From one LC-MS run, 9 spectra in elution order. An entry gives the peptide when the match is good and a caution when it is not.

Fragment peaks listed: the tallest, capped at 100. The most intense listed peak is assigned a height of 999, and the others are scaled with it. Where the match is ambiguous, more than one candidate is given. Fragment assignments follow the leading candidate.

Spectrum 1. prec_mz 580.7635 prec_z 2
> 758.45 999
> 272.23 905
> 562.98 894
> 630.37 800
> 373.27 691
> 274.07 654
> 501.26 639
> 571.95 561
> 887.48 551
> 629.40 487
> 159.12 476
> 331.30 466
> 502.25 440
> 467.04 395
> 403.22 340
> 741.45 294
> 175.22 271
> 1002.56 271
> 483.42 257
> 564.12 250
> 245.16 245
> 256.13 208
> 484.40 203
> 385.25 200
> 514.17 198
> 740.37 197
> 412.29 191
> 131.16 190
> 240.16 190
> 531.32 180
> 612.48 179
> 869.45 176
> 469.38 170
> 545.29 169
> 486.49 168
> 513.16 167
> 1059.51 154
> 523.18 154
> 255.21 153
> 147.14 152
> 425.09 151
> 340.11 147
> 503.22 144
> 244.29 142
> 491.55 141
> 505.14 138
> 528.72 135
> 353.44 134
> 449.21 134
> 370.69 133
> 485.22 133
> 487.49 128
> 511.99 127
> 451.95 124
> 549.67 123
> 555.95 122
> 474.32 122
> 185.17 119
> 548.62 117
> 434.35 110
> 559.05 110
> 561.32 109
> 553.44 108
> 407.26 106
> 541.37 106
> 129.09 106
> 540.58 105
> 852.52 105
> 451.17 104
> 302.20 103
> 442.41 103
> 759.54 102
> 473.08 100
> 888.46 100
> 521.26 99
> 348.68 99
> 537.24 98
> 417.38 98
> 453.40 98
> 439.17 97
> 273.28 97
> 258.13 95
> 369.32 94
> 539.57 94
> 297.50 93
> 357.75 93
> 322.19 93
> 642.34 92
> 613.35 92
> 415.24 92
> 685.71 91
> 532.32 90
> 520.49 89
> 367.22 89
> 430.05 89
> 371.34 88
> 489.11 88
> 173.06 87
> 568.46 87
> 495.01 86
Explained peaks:
175.22  y1
272.23  y2
373.27  y3
630.37  y5
758.45  y6
887.48  y7
1002.56  y8
1059.51  y9
159.12  b2
274.07  b3
403.22  b4
531.32  b5
255.21  y2-NH3
741.45  y6-NH3
869.45  y7-H2O
256.13  b3-H2O
385.25  b4-H2O
131.16  a2
571.95  precursor-H2O++
759.54  y6 isotope
888.46  y7 isotope
Ranking:
1) TGDEQQQ[Deamidated]TPR (prob. 45%)
2) TGDEQQ[Deamidated]QTPR (prob. 40%)
3) TGDEQ[Deamidated]QQTPR (prob. 15%)
The fragments leave the site open.
Measured neutral mass: 1159.512 Da

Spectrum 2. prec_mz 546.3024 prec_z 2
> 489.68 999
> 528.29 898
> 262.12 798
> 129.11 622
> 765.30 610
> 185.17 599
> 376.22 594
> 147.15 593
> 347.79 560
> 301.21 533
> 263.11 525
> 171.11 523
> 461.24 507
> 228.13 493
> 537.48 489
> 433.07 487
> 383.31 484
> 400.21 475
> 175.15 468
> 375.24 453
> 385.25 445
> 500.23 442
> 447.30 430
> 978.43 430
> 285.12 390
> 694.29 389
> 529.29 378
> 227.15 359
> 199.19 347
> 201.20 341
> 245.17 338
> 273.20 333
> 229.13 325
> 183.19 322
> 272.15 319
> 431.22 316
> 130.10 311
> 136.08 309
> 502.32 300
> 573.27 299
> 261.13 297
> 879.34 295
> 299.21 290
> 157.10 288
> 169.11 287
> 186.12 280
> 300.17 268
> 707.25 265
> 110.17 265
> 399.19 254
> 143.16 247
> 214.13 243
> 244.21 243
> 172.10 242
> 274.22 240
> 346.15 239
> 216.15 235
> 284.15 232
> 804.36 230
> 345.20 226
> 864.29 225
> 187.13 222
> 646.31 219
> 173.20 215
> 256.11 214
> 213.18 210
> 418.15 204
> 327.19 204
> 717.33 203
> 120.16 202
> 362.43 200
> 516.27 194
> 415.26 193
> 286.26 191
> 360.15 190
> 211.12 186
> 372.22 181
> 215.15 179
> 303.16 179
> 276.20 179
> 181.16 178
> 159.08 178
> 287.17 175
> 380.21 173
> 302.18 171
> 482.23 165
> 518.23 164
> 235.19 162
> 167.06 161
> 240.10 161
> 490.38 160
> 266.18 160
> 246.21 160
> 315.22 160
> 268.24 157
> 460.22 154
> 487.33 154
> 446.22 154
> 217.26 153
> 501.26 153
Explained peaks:
175.15  y1
272.15  y2
385.25  y3
500.23  y4
694.29  y5
347.79  y5++
765.30  y6
383.31  y6++
461.24  y8++
978.43  y9
489.68  y9++
171.11  b2
228.13  b3
327.19  b4
707.25  b7
157.10  y1-H2O
482.23  y4-H2O
380.21  b5-H2O
143.16  a2
299.21  a4
537.48  precursor-H2O++
501.26  y4 isotope
Ranking:
1) IGGVAH[Carbamidomethyl]DLPR (prob. 75%)
Measured neutral mass: 1090.590 Da

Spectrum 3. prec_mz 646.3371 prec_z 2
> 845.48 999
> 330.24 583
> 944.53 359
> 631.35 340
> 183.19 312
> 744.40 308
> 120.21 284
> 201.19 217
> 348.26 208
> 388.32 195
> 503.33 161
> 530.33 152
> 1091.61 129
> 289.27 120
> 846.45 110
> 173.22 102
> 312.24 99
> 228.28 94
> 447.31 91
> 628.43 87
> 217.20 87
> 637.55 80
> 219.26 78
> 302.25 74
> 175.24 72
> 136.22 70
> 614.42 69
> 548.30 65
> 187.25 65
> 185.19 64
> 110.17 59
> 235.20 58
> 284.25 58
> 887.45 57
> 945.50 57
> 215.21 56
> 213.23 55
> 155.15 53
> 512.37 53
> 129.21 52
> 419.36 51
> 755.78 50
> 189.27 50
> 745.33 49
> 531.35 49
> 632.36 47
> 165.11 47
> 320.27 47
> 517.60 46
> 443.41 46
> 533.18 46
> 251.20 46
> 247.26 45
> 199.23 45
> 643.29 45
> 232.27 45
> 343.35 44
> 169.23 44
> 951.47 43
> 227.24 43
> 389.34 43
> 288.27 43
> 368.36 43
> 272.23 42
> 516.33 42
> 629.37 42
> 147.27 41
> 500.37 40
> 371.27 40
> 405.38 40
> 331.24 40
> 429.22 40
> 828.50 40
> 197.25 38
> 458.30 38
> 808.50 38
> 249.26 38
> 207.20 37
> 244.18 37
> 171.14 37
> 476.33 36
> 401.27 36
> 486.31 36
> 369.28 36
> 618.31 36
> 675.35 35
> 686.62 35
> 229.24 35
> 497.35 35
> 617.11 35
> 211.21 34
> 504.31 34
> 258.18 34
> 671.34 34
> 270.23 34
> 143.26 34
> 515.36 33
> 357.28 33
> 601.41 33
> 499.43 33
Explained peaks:
175.24  y1
232.27  y2
289.27  y3
388.32  y4
503.33  y5
631.35  y6
744.40  y7
845.48  y8
944.53  y9
1091.61  y10
201.19  b2
348.26  b3
447.31  b4
548.30  b5
215.21  y2-NH3
272.23  y3-NH3
371.27  y4-NH3
486.31  y5-NH3
828.50  y8-NH3
183.19  b2-H2O
330.24  b3-H2O
429.22  b4-H2O
530.33  b5-H2O
887.45  b8-NH3
173.22  a2
320.27  a3
419.36  a4
120.21  immonium F
389.34  y4 isotope
504.31  y5 isotope
531.35  b5-H2O isotope
632.36  y6 isotope
745.33  y7 isotope
846.45  y8 isotope
945.50  y9 isotope
Ranking:
1) [Acetyl]-ASFVTLQDVGGR (prob. 80%)
Measured neutral mass: 1290.660 Da

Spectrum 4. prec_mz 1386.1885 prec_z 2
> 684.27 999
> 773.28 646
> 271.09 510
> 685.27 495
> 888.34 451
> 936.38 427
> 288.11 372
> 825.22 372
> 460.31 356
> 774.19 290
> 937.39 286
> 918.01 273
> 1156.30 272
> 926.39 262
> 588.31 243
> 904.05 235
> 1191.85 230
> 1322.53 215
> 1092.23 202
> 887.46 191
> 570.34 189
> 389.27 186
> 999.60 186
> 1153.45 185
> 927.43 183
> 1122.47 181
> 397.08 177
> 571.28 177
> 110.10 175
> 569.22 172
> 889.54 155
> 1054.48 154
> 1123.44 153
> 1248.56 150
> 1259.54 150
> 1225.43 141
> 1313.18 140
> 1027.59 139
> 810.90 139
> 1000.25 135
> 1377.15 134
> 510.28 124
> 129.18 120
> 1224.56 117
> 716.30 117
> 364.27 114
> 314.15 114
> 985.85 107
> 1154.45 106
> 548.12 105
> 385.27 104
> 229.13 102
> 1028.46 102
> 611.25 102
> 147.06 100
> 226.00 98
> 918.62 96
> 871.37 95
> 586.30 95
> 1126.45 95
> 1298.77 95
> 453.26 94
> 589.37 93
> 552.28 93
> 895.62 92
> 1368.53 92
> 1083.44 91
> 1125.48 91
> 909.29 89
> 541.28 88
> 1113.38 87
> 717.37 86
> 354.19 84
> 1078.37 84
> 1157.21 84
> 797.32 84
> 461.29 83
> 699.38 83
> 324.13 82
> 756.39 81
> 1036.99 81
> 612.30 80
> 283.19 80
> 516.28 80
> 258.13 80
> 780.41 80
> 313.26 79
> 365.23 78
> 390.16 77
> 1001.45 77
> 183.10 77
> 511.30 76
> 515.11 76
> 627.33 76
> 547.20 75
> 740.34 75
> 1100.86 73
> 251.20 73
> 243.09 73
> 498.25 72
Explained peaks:
147.06  y1
389.27  y3
460.31  y4
588.31  y5
716.30  y6
773.28  y7
936.38  y8
1122.47  y9
1259.54  y10
288.11  b2
385.27  b3
569.22  b5
684.27  b6
797.32  b7
926.39  b8
1054.48  b9
1153.45  b10
1224.56  b11
825.22  b15++
258.13  y2-H2O
271.09  b2-NH3
552.28  b5-NH3
780.41  b7-NH3
909.29  b8-NH3
541.28  a5
1125.48  a10
756.39  y7-NH3 or b14++
110.10  immonium H
461.29  y4 isotope
589.37  y5 isotope
685.27  b6 isotope
774.19  y7 isotope
927.43  b8 isotope
937.39  y8 isotope
1123.44  y9 isotope
1154.45  b10 isotope
Ranking:
1) MRPALDIEQVATGEHWYGQQALEK with an M+1 precursor (prob. 99%)
Backbone bonds with an ion: 18 of 23 | Measured neutral mass: 2770.362 Da (M+1 peak) | Stretches of unproven order: M1-R2, A4-L5, T12-E14, L22-E23

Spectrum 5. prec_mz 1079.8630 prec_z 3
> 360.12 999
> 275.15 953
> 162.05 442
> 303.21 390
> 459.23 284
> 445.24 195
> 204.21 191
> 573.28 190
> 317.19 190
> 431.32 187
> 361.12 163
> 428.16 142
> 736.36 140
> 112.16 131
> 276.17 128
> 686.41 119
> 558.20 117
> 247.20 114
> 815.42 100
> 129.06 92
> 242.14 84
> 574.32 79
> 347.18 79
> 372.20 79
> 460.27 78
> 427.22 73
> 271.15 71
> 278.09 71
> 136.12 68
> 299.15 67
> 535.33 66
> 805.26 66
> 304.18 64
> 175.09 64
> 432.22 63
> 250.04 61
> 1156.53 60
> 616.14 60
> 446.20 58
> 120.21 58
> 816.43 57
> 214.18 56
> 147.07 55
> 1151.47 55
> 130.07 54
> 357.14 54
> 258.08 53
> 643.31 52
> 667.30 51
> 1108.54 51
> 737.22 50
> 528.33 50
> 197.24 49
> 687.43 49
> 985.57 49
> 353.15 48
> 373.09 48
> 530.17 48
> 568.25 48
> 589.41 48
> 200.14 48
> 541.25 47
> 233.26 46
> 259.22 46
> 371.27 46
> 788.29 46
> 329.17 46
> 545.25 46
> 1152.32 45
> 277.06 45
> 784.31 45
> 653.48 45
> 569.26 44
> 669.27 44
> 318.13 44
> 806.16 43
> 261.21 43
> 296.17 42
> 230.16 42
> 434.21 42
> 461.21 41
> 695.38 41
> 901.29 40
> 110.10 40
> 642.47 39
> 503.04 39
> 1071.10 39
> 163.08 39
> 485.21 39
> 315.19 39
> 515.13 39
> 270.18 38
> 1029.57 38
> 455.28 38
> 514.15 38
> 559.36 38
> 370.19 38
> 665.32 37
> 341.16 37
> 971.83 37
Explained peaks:
147.07  y1
204.21  y2
317.19  y3
445.24  y4
558.20  y5
686.41  y6
815.42  y7
985.57  y9
1156.53  y11
303.21  b2
360.12  b3
459.23  b4
573.28  b5
736.36  b6
129.06  y1-H2O
299.15  y3-H2O
427.22  y4-H2O
428.16  y4-NH3
112.16  a1
275.15  a2
431.32  a4
110.10  immonium H
136.12  immonium Y
361.12  b3 isotope
446.20  y4 isotope
460.27  b4 isotope
559.36  y5 isotope
574.32  b5 isotope
687.43  y6 isotope
737.22  b6 isotope
816.43  y7 isotope
Ranking:
1) [Delta:H(2)C(2)]-IYGVNYSISSAC[Carbamidomethyl]ATSAHC[Carbamidomethyl]IGNAVEQIQLGK (prob. 90%)
Backbone bonds with an ion: 14 of 29 | Measured neutral mass: 3236.567 Da | Stretches of unproven order: I1-Y2, S7-I19, G20-N21, A22-V23

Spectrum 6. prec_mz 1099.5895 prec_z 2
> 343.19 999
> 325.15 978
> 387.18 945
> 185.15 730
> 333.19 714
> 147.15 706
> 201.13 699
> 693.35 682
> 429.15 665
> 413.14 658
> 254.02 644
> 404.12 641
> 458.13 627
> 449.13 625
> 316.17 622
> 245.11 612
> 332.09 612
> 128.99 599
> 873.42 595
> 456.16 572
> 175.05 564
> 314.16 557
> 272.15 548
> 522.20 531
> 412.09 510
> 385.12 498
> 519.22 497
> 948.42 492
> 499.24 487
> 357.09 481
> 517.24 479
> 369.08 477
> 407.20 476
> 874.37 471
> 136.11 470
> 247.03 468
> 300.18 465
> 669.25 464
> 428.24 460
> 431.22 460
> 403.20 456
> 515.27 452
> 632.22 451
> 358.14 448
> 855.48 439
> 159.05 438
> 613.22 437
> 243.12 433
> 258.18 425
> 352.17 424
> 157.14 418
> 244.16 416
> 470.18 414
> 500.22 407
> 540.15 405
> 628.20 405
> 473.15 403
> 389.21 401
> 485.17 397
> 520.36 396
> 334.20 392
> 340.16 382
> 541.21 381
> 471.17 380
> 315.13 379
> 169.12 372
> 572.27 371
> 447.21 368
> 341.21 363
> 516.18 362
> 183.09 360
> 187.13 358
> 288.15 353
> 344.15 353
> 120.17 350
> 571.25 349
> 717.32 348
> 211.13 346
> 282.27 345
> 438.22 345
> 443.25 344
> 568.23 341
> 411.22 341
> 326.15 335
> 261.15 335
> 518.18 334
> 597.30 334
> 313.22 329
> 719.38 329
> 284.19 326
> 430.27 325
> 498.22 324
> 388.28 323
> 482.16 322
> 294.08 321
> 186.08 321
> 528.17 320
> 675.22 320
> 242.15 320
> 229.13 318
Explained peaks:
147.15  y1
333.19  y2
517.24  y4
873.42  y7
185.15  b2
272.15  b3
343.19  b4
325.15  b4-H2O
438.22  b5-H2O
157.14  a2
159.05  immonium W
Ranking:
1) ALSALQQGGDAQAILQDLAWK with an M+1 precursor (prob. 98%)
Backbone bonds with an ion: 7 of 20 | Measured neutral mass: 2197.164 Da (M+1 peak) | Stretches of unproven order: A1-L2, L5-I14, L15-D17, L18-A19

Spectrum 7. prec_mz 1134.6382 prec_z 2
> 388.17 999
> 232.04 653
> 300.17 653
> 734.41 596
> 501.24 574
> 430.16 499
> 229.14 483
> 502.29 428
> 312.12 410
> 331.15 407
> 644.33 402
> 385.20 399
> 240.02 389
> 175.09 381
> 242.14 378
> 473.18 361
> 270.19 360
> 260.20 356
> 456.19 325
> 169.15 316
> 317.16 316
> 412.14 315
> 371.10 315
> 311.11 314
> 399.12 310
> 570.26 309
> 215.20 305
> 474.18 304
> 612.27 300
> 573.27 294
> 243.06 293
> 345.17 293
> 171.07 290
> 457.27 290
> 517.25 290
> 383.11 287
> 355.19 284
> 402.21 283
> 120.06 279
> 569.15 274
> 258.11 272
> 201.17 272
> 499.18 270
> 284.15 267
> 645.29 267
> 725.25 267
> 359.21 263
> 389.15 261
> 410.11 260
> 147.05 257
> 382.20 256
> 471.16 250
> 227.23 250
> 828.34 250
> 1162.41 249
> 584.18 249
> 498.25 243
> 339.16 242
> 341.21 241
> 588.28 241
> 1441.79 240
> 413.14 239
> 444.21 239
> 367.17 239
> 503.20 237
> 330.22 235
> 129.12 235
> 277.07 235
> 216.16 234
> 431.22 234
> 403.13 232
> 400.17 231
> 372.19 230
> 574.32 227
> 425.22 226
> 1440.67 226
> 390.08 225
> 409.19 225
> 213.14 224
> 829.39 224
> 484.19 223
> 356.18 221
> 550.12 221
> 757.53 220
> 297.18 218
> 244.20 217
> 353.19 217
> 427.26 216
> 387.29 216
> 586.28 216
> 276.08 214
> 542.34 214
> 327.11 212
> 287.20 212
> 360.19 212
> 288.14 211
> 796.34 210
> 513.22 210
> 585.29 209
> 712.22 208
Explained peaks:
147.05  y1
260.20  y2
359.21  y3
573.27  y5
644.33  y6
757.53  y7
232.04  b2
331.15  b3
388.17  b4
501.24  b5
829.39  b8
1440.67  b14
129.12  y1-H2O
242.14  y2-H2O
341.21  y3-H2O
586.28  a6
389.15  b4 isotope
1441.79  b14 isotope
Ranking:
1) AC[Carbamidomethyl]VGIITNPVNTTVAIAAE[Methyl]VLK (prob. 90%)
Backbone bonds with an ion: 12 of 21 | Measured neutral mass: 2267.262 Da | Stretches of unproven order: A1-C2, I6-N8, P9-V14, A18-E19

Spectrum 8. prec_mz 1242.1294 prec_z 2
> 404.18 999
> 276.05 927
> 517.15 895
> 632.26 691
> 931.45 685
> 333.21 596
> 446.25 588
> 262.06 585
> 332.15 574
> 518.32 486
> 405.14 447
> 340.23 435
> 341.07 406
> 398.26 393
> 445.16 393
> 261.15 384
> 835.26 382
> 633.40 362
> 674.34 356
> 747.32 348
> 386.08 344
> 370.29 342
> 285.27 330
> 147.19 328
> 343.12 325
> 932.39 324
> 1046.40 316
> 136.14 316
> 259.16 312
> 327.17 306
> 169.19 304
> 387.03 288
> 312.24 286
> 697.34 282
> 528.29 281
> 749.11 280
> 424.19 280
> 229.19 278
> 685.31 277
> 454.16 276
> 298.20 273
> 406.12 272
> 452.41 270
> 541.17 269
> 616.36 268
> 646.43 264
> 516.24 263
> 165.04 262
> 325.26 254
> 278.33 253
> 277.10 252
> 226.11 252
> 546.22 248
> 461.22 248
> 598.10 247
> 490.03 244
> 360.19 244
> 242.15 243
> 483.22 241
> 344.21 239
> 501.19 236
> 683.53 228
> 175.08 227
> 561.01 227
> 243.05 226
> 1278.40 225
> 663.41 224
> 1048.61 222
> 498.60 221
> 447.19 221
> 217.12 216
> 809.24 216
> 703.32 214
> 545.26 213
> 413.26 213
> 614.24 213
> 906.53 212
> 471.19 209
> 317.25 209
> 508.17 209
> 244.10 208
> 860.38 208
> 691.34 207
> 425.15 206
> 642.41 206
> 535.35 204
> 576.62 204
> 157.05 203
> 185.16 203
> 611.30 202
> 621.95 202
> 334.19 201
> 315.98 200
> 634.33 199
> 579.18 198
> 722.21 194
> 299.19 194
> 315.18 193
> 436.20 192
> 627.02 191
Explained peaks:
175.08  y1
262.06  y2
333.21  y3
446.25  y4
545.26  y5
632.26  y6
747.32  y7
860.38  y8
931.45  y9
1046.40  y10
276.05  b2
404.18  b3
517.15  b4
616.36  b5
703.32  b6
157.05  y1-H2O
528.29  y5-NH3
386.08  b3-H2O
685.31  b6-H2O
447.19  y4 isotope
633.40  y6 isotope
932.39  y9 isotope
Ranking:
1) M[Oxidation]QQLVSEFQNTLDALDSVIASR with an M+2 precursor (prob. 98%)
Backbone bonds with an ion: 15 of 21 | Measured neutral mass: 2482.244 Da (M+2 peak) | Stretches of unproven order: M1-Q2, E7-L12

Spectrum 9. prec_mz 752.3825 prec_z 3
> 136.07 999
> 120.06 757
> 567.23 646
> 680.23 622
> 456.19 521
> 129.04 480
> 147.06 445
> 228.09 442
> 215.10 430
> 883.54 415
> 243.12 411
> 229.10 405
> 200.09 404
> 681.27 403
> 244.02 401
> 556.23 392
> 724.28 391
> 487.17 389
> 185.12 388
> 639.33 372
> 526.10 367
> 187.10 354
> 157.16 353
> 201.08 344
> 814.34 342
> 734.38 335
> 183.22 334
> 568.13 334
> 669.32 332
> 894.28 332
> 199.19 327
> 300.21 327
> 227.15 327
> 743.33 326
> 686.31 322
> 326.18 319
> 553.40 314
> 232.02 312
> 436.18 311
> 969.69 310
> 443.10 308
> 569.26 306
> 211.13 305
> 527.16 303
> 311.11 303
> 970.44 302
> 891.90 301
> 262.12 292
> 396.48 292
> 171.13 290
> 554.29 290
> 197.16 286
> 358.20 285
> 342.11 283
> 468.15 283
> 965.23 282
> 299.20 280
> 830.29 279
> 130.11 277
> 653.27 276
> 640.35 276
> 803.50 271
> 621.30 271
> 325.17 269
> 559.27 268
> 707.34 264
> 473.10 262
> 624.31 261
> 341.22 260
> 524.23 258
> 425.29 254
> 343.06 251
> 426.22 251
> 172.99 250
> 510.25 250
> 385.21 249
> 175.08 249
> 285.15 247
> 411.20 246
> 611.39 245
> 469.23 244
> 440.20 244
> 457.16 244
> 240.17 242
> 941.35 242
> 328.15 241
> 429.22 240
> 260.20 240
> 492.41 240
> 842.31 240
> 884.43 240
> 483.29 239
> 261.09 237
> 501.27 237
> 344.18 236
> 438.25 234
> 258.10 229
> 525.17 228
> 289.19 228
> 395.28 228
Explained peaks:
175.08  y1
436.18  y3
567.23  y4
680.23  y5
894.28  y7
965.23  y8
342.11  b3
456.19  b4
258.10  y2-H2O
438.25  b4-H2O
120.06  immonium F
136.07  immonium Y
Ranking:
1) IDINIAPLFEYADVLMC[Carbamidomethyl]TR with an M+1 precursor (prob. 99%)
Backbone bonds with an ion: 8 of 18 | Measured neutral mass: 2254.126 Da (M+1 peak) | Stretches of unproven order: I1-I3, I5-Y11, D13-V14, C17-T18

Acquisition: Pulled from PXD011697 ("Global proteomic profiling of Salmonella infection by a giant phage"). Taxon: Salmonella phage SPN3US. The sample: material: cells; medium: M9CA medium with glucose. Proteolysis was carried out with trypsin. Data were collected on Orbitrap Fusion Lumos. Fragment m/z values are accurate only to about 0.5.